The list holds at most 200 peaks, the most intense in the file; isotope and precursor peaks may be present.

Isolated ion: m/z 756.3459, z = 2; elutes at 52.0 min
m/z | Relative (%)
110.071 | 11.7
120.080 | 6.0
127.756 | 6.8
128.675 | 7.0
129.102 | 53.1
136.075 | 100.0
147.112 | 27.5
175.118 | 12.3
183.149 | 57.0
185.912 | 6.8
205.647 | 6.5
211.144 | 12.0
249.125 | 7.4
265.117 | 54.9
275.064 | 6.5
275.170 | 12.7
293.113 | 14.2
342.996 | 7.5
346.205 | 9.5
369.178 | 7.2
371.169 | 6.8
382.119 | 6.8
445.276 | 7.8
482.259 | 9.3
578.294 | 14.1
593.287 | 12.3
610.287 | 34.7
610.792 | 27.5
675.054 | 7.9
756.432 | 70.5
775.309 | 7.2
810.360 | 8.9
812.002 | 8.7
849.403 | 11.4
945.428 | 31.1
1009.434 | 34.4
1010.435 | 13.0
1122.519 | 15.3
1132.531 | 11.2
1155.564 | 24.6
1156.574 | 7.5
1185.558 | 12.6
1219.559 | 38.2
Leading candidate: YEPLC[Carbamidomethyl]EQM[Oxidation]VAQK (99%)
PTMs: carbamidomethylation on C5 and oxidation on M8
Precursor error: -1.6 ppm
Bonds covered: 8 of 11
From protein: DNAI1 (MEDL_55957, A0A8S3UJ48)
Measured neutral mass: 1510.677 Da
Order not fixed by the main ion series: Y1-E2, E6-M8
Explained peaks:
ion	m/z
y1-H2O+	129.10
immonium Y	136.08
y1+	147.11
int(PL-CO)	183.15
int(PL)	211.14
a2+	265.12
y2+	275.17
b2+	293.11
y3+	346.21
int(PLC[Carbamidomethyl])	371.17
y4+	445.28
y10++	610.29
y10++ isotope	610.79
int(PLC[Carbamidomethyl]EQM[Oxidation])	775.31
y7+	849.40
y8+	1009.43
y8+ isotope	1010.44
y9+	1122.52
y10+	1219.56

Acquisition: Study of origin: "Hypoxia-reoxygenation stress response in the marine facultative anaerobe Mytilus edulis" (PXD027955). Derived from Mytilus edulis. Experimental condition: material: digestive gland mitochondria; extract: phosphoprotein enrichment; treatment: hypoxia-reoxygenation (10 min anoxia, 15 min reoxygenation). Digestion enzyme: trypsin. Acquisition was done on Q Exactive.